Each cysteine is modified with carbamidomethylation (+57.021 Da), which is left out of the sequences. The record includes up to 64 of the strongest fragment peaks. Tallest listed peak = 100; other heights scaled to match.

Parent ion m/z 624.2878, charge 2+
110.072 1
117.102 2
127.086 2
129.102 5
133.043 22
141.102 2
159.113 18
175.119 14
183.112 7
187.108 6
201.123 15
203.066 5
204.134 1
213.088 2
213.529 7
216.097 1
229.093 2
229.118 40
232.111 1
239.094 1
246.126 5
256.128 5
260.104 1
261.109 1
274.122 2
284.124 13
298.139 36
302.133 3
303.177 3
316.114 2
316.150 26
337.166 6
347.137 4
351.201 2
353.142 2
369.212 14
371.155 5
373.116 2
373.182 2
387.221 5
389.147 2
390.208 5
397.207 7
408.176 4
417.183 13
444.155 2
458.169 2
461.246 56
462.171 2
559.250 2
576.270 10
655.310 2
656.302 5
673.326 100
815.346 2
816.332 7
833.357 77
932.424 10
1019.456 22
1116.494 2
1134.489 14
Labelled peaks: [(175.119, "y1+ +R"), (303.177, "y2+ +Q"), (390.208, "y3+ +S"), (461.246, "y4+ +A"), (576.270, "y5+ +D"), (673.326, "y6+ +P"), (337.166, "y6++"), (833.357, "y7+ +C"), (417.183, "y7++"), (932.424, "y8+ +V"), (1019.456, "y9+ +S"), (1134.489, "y10+ +D"), (229.118, "b2+ +ID"), (316.150, "b3+ +S"), (373.182, "y3-NH3+"), (559.250, "y5-NH3+"), (655.310, "y6-H2O+"), (656.302, "y6-NH3+"), (815.346, "y7-H2O+"), (816.332, "y7-NH3+"), (408.176, "y7-H2O++"), (298.139, "b3-H2O+"), (397.207, "b4-H2O+"), (201.123, "a2+"), (159.113, "internal-SV-CO"), (187.108, "internal-SV"), (203.066, "internal-DS"), (213.088, "internal-PD"), (216.097, "internal-SQ"), (232.111, "internal-VC-CO"), (260.104, "internal-VC"), (284.124, "internal-PDA"), (302.133, "internal-DSV"), (347.137, "internal-SVC"), (371.155, "internal-PDAS"), (373.116, "internal-CPD"), (444.155, "internal-CPDA"), (133.043, "immonium C(cam)")]
Hits: {"IDSVCPDASQR": "99%"}
Modified residues: only the fixed ones
Formula: C49H82N16O20S
Calculated mass: 1246.5612 Da
Cleavages seen: 10 of 10
Protein's organism: Dreissena polymorpha

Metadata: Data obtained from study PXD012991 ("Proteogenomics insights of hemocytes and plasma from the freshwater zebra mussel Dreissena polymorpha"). Sample: Dreissena polymorpha. Proteogenomic study of zebra mussel hemolymph combining RNA-seq-derived protein databases with shotgun proteomics to discover immune proteins in hemocytes and plasma. Four hemolymph-derived protein samples were analysed. The proteins were cleaved with trypsin. Run on Q Exactive.